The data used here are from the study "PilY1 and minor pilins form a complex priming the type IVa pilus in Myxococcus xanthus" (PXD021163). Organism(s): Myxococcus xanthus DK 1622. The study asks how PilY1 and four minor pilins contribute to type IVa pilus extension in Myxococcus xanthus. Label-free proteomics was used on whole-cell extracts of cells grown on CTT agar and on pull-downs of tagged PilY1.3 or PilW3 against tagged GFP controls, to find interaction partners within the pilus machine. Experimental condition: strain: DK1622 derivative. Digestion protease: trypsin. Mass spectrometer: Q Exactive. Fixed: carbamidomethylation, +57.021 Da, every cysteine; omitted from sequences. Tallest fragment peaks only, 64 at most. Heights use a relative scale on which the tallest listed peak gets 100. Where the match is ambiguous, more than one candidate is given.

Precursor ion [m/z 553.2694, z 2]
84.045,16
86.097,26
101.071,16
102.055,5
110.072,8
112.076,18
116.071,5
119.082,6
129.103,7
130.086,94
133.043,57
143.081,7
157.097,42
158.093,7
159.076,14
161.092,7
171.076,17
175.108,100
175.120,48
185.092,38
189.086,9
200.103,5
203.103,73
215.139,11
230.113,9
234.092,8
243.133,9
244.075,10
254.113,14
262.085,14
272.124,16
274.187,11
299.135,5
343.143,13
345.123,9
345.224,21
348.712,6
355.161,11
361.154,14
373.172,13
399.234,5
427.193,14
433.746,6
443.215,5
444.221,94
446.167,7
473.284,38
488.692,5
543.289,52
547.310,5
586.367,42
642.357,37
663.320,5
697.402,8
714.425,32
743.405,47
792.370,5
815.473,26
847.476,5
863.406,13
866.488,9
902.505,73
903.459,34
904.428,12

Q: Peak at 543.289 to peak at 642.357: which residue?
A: Observed 99.068, residue mass 99.068, matched to valine (V).

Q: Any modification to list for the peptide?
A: No, nothing to report.

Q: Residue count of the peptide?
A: It contains 10 residues.

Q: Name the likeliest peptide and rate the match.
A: {"TTCTVVPGDR": "confident, 99%"}

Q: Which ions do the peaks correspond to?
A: 133.043 [C(cam) immonium], 158.093 [y1-NH3], 175.108 [a2], 175.120 [y1], 185.092 [b2-H2O], 203.103 [b2], 343.143 [internal-CTV-H2O], 345.123 [b3-H2O], 361.154 [internal-CTV], 427.193 [y4-NH3], 443.215 [y8-H2O++], 444.221 [y4], 446.167 [b4-H2O], 543.289 [y5], 642.357 [y6], 743.405 [y7]

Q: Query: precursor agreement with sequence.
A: We calculate m/z 553.2690, so the error is +0.8 ppm.

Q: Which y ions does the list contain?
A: y1, y4, y5, y6 and y7.

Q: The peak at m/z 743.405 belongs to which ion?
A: Ion y7 is the peak at m/z 743.405: the last 7 residues (TVVPGDR), charge 1+.